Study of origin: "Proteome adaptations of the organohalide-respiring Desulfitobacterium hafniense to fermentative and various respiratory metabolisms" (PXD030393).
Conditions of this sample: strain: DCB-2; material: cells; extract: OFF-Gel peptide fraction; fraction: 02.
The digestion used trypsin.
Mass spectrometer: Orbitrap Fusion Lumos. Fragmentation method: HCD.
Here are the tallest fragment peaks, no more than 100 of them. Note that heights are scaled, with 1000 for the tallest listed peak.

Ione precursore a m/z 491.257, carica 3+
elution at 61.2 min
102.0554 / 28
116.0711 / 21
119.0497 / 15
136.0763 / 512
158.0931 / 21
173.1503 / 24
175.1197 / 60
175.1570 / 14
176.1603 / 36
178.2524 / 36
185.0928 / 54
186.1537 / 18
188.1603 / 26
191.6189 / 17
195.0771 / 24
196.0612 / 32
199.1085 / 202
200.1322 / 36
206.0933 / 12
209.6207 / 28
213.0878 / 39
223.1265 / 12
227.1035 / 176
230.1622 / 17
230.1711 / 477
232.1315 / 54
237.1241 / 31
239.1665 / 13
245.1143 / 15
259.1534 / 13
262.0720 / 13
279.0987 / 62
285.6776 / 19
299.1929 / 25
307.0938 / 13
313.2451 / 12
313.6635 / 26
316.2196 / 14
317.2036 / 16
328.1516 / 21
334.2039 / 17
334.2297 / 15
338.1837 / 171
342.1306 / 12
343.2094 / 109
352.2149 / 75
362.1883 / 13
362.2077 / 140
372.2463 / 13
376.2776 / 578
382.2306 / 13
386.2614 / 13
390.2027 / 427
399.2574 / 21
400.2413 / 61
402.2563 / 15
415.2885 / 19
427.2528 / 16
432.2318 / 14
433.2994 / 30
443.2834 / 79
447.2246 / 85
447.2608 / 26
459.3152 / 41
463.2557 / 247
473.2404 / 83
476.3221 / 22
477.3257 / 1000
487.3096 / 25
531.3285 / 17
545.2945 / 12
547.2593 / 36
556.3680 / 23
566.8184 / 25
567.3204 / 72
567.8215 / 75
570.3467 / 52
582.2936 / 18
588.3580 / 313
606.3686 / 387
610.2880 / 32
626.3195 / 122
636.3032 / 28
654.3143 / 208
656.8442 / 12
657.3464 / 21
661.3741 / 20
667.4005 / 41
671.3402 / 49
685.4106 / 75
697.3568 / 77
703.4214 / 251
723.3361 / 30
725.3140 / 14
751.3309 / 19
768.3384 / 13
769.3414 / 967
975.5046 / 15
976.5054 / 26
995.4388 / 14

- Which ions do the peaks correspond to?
  y1+ +K(+229.16) = 376.2776, y2+ +T = 477.3257, y2++ = 239.1665, y3+ +E = 606.3686, y4+ +P = 703.4214, y4++ = 352.2149, b1+ +(+229.16)-C(+57.02) = 390.2027, b3+ +TY = 654.3143, b4+ +D = 769.3414, b6+ +PE = 995.4388, y2-H2O+ = 459.3152, y2-H2O++ = 230.1622, y3-H2O+ = 588.3580, y4-H2O+ = 685.4106, y4-H2O++ = 343.2094, b2-H2O+ = 473.2404, b3-H2O+ = 636.3032, b4-H2O+ = 751.3309, a1+ = 362.2077, a2+ = 463.2557, a3+ = 626.3195, int. DP-CO = 185.0928, int. PE-CO = 199.1085, int. DP = 213.0878, int. PE = 227.1035, int. YD = 279.0987, int. PET = 328.1516, int. DPE = 342.1306, immonium E = 102.0554, immonium Y = 136.0763, tag ion = 230.1711

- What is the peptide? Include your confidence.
  1. (+229.16)-C(+57.02)TYDPETK(+229.16): 0.99

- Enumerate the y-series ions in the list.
  y1, y2, y3 and y4.

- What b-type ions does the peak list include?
  b1, b3, b4 and b6.

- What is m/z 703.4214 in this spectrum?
  At m/z 703.4214: y4+, corresponding to the last 4 residues (PETK), charge 1+.

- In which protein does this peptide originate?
  Glutamine--tRNA ligase (glnS, B8G0E0), residues 435 to 442.